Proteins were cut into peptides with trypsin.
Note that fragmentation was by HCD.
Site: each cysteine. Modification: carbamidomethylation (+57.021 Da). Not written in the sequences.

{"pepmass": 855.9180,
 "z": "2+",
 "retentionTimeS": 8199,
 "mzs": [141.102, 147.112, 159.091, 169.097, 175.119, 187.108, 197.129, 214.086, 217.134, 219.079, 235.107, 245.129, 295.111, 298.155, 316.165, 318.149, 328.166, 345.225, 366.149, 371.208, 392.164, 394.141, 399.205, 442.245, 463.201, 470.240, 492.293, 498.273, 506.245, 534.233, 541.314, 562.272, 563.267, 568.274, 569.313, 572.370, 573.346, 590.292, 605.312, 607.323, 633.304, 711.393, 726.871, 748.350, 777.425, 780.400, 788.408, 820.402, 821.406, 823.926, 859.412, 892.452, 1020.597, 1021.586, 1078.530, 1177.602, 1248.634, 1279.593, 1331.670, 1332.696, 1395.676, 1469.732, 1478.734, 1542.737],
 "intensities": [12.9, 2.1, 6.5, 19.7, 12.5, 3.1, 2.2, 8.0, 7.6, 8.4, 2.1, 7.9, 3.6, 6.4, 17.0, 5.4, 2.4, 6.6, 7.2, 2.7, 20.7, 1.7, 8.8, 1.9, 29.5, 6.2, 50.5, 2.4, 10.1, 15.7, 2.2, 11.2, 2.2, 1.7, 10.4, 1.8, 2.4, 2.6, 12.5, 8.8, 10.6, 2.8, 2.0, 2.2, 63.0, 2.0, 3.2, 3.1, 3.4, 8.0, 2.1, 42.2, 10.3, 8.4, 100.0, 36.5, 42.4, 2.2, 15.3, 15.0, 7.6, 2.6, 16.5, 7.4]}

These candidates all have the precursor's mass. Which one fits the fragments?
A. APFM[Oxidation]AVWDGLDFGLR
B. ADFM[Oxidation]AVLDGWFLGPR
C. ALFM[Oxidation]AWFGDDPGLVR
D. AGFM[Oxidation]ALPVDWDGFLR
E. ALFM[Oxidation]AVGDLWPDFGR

A

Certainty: 0.99
Ion assignments:
141.102: a2
159.091: imm. W
169.097: b2
175.119: y1
217.134: int. PF-CO
219.079: int. M[Oxidation]A
245.129: int. PF
295.111: int. FM[Oxidation]
298.155: b3-H2O
316.165: b3
318.149: int. M[Oxidation]AV
345.225: y3
366.149: int. FM[Oxidation]A
392.164: int. PFM[Oxidation]
399.205: b4-CH4SO
463.201: b4
470.240: b5-CH4SO
492.293: y4
506.245: a5
534.233: b5
562.272: int. PFM[Oxidation]AV
590.292: y5-NH3
605.312: a6
607.323: y5
633.304: b6
748.350: int. PFM[Oxidation]AVW
777.425: y7
820.402: y14(2+)
892.452: y8
1078.530: y9
1177.602: y10
1248.634: y11
1331.670: y12-CH4SO
1395.676: y12
1478.734: y13-CH4SO
1542.737: y13